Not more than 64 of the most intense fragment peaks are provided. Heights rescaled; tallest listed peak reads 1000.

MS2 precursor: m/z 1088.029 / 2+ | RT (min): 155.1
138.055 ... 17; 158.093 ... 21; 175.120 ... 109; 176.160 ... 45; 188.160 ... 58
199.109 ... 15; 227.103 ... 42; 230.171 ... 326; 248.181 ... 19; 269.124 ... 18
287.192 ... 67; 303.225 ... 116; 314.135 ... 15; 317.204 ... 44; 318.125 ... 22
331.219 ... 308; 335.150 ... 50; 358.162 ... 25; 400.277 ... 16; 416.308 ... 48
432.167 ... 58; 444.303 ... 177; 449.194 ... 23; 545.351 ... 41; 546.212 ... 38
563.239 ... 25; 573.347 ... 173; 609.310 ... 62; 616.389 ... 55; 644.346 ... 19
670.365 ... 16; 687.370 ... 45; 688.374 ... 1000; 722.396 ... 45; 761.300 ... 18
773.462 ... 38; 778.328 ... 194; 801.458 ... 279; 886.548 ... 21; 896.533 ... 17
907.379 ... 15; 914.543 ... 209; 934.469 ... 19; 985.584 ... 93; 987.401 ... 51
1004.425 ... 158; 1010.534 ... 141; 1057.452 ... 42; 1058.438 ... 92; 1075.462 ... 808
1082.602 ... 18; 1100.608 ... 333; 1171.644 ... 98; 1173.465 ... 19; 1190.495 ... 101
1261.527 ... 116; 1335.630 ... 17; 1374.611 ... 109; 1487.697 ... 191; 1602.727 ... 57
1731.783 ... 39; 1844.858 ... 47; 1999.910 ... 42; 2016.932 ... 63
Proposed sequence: [TMT6plex]-TLEDILADAPESQNNC[Carbamidomethyl]R (very strong)
Molecular formula: C86[13C]4H148N25[15N]O34S
Bonds covered: 15 of 16
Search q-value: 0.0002
Neutral mass: 2174.043 Da
Assigned peaks:
mz,ion
175.120,y1
335.150,y2
449.194,y3
563.239,y4
778.328,y6
907.379,y7
1004.425,y8
1075.462,y9
1190.495,y10
1261.527,y11
1374.611,y12
1487.697,y13
1602.727,y14
1844.858,y16
331.219,b1
444.303,b2
573.347,b3
688.374,b4
801.458,b5
914.543,b6
985.584,b7
1100.608,b8
1171.644,b9
158.093,y1-NH3
318.125,y2-NH3
432.167,y3-NH3
546.212,y4-NH3
761.300,y6-NH3
987.401,y8-NH3
1057.452,y9-H2O
1058.438,y9-NH3
1173.465,y10-NH3
670.365,b4-H2O
896.533,b6-H2O
1082.602,b8-H2O
303.225,a1
416.308,a2
545.351,a3
773.462,a5
886.548,a6
199.109,int(PE-CO)
227.103,int(PE)
314.135,int(PES)
358.162,int(LED)
230.171,cleaved tag

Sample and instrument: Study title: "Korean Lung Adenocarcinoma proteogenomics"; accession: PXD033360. Sample organism: Homo sapiens. Conditions of this sample: material: lung tissue; clinical group: never-smoker lung adenocarcinoma without EGFR or ALK alteration; extract: tryptic peptides, high-pH reversed-phase fraction, global proteome; fraction: 3. Proteolysis was carried out with trypsin. Setup: Q Exactive, HCD.